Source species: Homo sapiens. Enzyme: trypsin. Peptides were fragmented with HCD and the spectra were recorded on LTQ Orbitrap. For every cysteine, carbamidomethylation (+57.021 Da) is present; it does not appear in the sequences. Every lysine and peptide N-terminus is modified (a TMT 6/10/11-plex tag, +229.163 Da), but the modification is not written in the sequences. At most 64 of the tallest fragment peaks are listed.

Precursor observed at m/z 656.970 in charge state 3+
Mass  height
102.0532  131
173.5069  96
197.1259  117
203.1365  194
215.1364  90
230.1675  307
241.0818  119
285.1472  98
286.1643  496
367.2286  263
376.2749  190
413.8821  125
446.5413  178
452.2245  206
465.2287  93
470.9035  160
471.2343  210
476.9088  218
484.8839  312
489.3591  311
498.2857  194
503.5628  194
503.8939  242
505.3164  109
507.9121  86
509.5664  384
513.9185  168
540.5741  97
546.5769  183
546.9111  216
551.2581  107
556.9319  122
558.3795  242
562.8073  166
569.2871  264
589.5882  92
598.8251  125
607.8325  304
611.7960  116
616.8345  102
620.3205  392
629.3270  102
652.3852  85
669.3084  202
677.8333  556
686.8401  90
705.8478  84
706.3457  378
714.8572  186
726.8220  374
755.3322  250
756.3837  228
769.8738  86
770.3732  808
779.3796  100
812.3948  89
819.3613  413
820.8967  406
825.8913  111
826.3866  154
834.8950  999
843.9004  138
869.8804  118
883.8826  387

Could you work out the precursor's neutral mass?
By the relation M = (m/z − 1.00728) × 3, M is 1967.888 Da.

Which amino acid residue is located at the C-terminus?
Alanine [A].

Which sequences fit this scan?
HSDS(ph)KEDDGQEIA
Conf.: 95%
Also possible: nothing close

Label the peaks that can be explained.
y2 (203.14); b1 (367.23); b3 (569.29); b3^2+ (285.15); b6^2+ (611.80); b7^2+ (669.31); b8^2+ (726.82); b9^2+ (755.33); b10^2+ (819.36); b11^2+ (883.88); b5-98^2+ (498.29); b6-98^2+ (562.81); b7-98^2+ (620.32); b8-98^2+ (677.83); b9-98^2+ (706.35); b10-98^2+ (770.37); b11-98^2+ (834.90); immonium E (102.05); intact tag (230.17)

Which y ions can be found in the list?
y2.

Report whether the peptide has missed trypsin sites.
1 skipped, after K5.